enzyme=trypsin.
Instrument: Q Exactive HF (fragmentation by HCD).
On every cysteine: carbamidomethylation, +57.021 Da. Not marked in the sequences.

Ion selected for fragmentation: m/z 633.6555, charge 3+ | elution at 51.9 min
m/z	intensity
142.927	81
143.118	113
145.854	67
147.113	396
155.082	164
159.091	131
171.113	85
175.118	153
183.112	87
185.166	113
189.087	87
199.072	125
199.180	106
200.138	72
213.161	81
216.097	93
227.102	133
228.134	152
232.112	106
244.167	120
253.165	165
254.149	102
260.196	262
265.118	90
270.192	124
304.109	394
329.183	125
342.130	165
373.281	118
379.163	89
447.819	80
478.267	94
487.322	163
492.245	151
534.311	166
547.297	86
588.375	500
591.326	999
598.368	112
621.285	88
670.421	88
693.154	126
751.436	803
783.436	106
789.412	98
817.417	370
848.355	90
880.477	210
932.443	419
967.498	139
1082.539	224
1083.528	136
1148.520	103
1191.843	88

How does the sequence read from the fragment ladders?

The precursor sits at m/z 633.6555 with charge 3+, so the neutral mass is 1897.945 Da.

y-ion series, C-terminus onward, starting at 19.018 (water plus a proton):
y1 147.113: +128.095 = K
y2 260.196: +113.083 = L/I
y3 373.281: +113.085 = L/I
y4 487.322: +114.041 = N
y5 588.375: +101.053 = T
y6 751.436: +163.061 = Y
y7 880.477: +129.041 = E
y8 967.498: +87.021 = S
y9 1082.539: +115.041 = D
Mass difference, last y ion to MH+: 816.41 = a stretch of undetermined residues

b ladder, starting at 1.007 for a proton, read from the N-terminus:
b2 270.192: +269.185 = a mass that would fit L/I + R
b4 534.311: +264.119 = a mass that would fit T + Y
b5 591.326: +57.015 = G
b7 817.417: +226.091 = a mass that would fit E + P
b8 932.443: +115.026 = D
b10 1148.520: +216.077 = a mass that would fit D + T, or E + S

From these steps alone: (269.185 Da)(264.119 Da)G(226.091 Da)DSEYTNLLK. L is written for L/I.

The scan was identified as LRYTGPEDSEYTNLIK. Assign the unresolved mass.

Gap 269.185 -> LR (269.185)
Gap 264.119 -> YT (264.111)
Gap 226.091 -> PE (226.095)
The peptide's calculated mass is 1897.942 Da.

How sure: 0.99
Annotated peaks:
  147.113 y1
  155.082 int. GP
  200.138 int. NL-CO
  216.097 int. TN
  227.102 int. PE
  228.134 int. NL
  244.167 y4²⁺
  253.165 b2-NH3
  260.196 y2
  265.118 int. YT
  270.192 b2
  329.183 int. TNL
  342.130 int. PED
  373.281 y3
  379.163 int. YTN
  487.322 y4
  492.245 int. YTNL
  534.311 b4
  588.375 y5
  591.326 b5
  751.436 y6
  817.417 b7
  880.477 y7
  932.443 b8
  967.498 y8
  1082.539 y9
  1148.520 b10